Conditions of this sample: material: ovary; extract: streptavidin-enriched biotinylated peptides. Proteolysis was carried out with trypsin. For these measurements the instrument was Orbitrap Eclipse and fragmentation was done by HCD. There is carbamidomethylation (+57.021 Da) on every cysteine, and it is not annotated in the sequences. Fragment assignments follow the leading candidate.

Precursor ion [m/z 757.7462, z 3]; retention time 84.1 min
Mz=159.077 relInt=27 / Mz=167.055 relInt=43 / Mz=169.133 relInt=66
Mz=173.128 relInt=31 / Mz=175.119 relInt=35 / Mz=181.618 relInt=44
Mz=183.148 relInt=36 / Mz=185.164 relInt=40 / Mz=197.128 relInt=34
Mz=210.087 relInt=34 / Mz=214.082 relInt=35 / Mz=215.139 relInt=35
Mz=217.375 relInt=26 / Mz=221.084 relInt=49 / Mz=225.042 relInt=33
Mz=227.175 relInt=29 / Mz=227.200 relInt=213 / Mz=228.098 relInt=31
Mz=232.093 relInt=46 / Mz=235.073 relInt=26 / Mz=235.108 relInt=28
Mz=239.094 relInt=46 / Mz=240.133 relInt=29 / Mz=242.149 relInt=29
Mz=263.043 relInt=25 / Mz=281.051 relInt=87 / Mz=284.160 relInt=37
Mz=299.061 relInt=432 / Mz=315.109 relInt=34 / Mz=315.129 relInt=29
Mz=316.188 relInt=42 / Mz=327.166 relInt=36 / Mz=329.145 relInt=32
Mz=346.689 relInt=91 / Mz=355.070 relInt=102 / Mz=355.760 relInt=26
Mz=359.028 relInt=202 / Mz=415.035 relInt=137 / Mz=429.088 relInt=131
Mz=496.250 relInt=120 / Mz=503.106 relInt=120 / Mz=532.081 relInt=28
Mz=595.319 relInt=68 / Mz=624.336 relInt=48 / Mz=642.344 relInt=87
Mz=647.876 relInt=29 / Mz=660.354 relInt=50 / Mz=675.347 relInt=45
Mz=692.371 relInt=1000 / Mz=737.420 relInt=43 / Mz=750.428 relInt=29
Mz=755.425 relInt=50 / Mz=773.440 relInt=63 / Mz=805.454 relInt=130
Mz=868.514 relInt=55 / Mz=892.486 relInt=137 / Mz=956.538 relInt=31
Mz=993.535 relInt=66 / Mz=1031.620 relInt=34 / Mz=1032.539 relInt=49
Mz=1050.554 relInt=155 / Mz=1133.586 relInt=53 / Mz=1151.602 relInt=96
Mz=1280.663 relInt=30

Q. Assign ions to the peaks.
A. 175.119 -> y1 +R | 496.250 -> y4 +SYA | 595.319 -> y5 +V | 692.371 -> y6 +P | 346.689 -> y6(2+) | 805.454 -> y7 +L | 892.486 -> y8 +S | 993.535 -> y9 +T | 1050.554 -> y10 +G | 1151.602 -> y11 +T | 232.093 -> b3 +SGS | 660.354 -> b7 | 773.440 -> b8 +L | 675.347 -> y6-NH3 | 1032.539 -> y10-H2O | 1133.586 -> y11-H2O | 1280.663 -> y12-H2O | 214.082 -> b3-H2O | 327.166 -> b4-H2O | 642.344 -> b7-H2O | 755.425 -> b8-H2O | 868.514 -> b9-H2O | 159.077 -> int(TG) | 169.133 -> int(PV-CO) | 197.128 -> int(PV) | 215.139 -> int(LT) | 227.175 -> int(LL) | 235.108 -> int(SF) | 284.160 -> int(PVS) | 316.188 -> int(LTT)

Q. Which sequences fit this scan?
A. SGSLTTLLLSFTGTSLPVSYAR 99%

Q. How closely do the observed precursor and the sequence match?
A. Compared with the calculated m/z (757.7459), the error amounts to +0.4 ppm.

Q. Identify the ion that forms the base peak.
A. Ion y6 is the peak at m/z 692.371: the last 6 residues (PVSYAR), charge 1+.

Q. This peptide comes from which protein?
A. Protein purity of essence (poe, Q9VLT5), residues 1455 to 1476.